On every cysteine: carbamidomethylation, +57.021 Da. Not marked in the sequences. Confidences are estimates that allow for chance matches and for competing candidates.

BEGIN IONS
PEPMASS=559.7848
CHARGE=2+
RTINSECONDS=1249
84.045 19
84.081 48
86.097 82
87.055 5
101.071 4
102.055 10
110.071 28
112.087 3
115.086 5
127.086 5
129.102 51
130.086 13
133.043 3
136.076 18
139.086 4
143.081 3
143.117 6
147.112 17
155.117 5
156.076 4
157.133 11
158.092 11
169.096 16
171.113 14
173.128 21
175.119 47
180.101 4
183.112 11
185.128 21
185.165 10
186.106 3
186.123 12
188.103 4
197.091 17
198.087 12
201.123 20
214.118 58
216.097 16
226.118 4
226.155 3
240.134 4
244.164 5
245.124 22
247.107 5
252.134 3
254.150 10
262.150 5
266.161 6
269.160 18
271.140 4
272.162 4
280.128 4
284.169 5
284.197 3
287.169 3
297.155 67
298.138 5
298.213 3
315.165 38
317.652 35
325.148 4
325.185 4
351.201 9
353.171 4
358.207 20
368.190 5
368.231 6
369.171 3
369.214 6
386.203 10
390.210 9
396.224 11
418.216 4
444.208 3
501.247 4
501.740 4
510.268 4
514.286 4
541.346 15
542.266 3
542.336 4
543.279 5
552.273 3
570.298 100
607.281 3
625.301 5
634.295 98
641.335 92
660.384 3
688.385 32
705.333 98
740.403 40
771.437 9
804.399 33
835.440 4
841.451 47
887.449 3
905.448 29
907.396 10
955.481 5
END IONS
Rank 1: VNTVAPM[+15.9949]AGSR
Confidence: 0.99
Chemical formula: C45H79N15O16S | Theoretical neutral mass: 1117.5550 Da | Intensity explained: 58% | Bond coverage: 7 of 10 | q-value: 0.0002 | Neutral mass: 1117.555 Da | Order not fixed by the main ion series: V1-N2, P6-M7, A8-G9
Matched peaks: 87.055 [imm(N)]; 112.087 [imm(R-NH3)]; 158.092 [y1-NH3]; 175.119 [y1]; 186.123 [a2]; 197.091 [b2-NH3]; 198.087 [int AGS-H2O]; 214.118 [b2]; 216.097 [int AGS]; 245.124 [y2-NH3]; 254.150 [int TVA-H2O]; 262.150 [y2]; 272.162 [int TVA]; 287.169 [a3]; 297.155 [b3-H2O]; 298.138 [b3-NH3]; 315.165 [b3]; 317.652 [y6++]; 353.171 [y7++]; 369.214 [int TVAP]; 386.203 [int NTVA]; 390.210 [y4]; 396.224 [b4-H2O]; 501.247 [y10-H2O++]; 501.740 [y10-NH3++]; 570.298 [y6-CH4SO]; 634.295 [y6]; 641.335 [y7-CH4SO]; 705.333 [y7]; 740.403 [y8-CH4SO]; 804.399 [y8]; 841.451 [y9-CH4SO]; 905.448 [y9]

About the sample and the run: The sample originates from Mytilus edulis. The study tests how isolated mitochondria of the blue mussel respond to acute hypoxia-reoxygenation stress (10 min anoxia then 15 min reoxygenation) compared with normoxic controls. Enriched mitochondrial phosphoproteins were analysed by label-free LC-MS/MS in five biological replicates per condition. The sample: material: digestive gland mitochondria; extract: phosphoprotein enrichment; treatment: normoxic control. The peptides come from proteins digested with trypsin. Which instrument? Q Exactive.